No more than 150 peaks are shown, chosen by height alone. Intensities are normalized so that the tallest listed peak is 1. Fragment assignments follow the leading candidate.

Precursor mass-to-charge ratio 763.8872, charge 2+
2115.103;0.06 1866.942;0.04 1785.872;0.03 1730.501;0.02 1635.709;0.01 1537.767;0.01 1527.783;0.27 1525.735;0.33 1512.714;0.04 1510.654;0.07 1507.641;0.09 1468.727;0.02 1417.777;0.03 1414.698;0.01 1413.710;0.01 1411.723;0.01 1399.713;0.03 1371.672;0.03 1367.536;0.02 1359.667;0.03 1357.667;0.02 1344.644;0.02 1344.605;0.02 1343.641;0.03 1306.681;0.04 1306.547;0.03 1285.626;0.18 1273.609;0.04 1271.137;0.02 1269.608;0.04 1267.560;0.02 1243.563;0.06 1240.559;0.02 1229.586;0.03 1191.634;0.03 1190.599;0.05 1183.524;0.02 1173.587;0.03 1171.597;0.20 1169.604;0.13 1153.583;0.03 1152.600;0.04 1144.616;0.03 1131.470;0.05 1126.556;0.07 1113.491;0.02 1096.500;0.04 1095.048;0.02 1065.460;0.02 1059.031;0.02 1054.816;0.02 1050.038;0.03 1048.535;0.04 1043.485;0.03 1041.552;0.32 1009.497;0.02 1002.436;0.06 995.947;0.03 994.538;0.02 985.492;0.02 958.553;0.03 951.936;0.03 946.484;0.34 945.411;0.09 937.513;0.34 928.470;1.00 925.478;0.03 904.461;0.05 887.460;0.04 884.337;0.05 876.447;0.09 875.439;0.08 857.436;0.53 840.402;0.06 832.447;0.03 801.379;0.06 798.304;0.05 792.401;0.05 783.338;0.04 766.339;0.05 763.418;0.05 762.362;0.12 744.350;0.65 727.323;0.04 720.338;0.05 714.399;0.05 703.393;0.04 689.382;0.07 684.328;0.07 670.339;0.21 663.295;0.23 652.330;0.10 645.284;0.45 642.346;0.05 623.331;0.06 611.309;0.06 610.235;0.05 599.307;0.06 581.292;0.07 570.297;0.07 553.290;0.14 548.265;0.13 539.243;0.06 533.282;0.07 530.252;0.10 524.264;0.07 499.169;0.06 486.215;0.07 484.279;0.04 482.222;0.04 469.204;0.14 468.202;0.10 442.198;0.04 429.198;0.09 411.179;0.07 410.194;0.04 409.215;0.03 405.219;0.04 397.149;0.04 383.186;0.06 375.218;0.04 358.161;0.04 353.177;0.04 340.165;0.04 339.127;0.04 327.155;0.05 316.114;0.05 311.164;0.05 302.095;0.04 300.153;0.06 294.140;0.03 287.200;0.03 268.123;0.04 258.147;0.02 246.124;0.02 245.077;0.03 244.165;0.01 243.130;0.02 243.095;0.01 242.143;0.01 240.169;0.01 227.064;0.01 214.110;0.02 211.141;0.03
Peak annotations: 227.064 = internal-DE-H2O, 245.077 = internal-DE, 300.153 = internal-LAD, 316.114 = internal-ADE, 358.161 = internal-DEL, 429.198 = internal-LADE, 468.202 = b5-H2O+, 486.215 = b5+, 530.252 = y5-H2O+, 548.265 = y5+, 581.292 = b6-H2O+, 599.307 = b6+, 642.346 = a7+, 645.284 = y6+, 652.330 = b7-H2O+, 670.339 = b7+, 727.323 = y7-NH3+, 744.350 = y7+, 840.402 = y8-NH3+, 857.436 = y8+, 928.470 = y9+, 1041.552 = y10+, 1152.600 = y11-H2O+, 1153.583 = y11-NH3+, 1285.626 = y12+
Best hit: GLADELALVD(-h2o)ADTNK - 65%; alternatively GLADELALVDADT(-h2o)NK - 15%; alternatively GLADELALVDAD(-h2o)TNK - 10%
The fragments leave the site open.

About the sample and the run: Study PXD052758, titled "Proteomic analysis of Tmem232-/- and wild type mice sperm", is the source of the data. Derived from Mus musculus. The sample: material: sperm from caudal epididymis; time: 8 weeks old; multiplexed genotypes: Tmem232 knockout and wild type. Proteins were proteolysed with trypsin. Instrument used: timsTOF Pro. Multiply charged fragments may be listed at their singly charged m/z, since the data were charge-deconvoluted.